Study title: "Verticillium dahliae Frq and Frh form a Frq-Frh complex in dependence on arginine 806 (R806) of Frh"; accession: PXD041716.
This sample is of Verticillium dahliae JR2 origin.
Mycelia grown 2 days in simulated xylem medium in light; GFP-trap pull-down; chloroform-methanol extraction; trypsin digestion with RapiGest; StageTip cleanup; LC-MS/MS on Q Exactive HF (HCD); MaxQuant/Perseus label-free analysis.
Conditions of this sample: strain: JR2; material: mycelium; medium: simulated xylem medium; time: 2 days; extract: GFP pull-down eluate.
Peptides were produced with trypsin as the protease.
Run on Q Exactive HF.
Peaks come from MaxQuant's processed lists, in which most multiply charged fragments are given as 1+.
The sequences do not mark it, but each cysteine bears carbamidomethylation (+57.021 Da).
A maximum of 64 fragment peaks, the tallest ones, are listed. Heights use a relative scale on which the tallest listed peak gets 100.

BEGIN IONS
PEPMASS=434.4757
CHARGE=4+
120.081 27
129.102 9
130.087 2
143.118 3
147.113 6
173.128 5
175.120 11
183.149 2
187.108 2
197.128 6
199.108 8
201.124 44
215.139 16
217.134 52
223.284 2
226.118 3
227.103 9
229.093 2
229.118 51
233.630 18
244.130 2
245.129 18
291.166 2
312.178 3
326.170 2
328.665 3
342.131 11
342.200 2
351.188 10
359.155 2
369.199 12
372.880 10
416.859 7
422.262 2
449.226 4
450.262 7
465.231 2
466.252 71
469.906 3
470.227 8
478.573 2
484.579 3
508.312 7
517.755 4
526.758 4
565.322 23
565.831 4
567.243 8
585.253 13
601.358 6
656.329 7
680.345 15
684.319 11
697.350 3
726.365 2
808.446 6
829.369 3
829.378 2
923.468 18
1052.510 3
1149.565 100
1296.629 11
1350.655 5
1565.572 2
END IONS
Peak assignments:
y1: 175.120
y2: 312.178
y3: 369.199
y4: 466.252
y4 2+: 233.630
y5: 565.322
y6: 680.345
y7: 808.446
y8: 923.468
y9: 1052.510
y9 2+: 526.758
y10: 1149.565
y11: 1296.629
y12 2+: 697.350
y12 3+: 465.231
b2: 229.118
b3: 342.200
y3-H2O: 351.188
y4-NH3: 449.226
y9-H2O 2+: 517.755
a2: 201.124
internal VP: 197.128
internal PE-CO: 199.108
internal PF-CO: 217.134
internal PE: 227.103
internal DK: 244.130
internal PF: 245.129
internal PED: 342.131
internal DKD: 359.155
internal PEDK: 470.227
internal PEDKD: 585.253
internal PEDKDV: 684.319
imm(F): 120.081
Putative IDs:
#1 VEIPFPEDKDVPGHR, probability 99%
Mods: none; Elemental formula: C78H119N21O24; Mass error: +0.0 ppm; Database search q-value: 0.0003; Protein: Methylglutaconyl-CoA hydratase (BJF96_g4954, A0A2J8ER99); Taxon: Verticillium dahliae; Peptide ends: one end was not made by the enzyme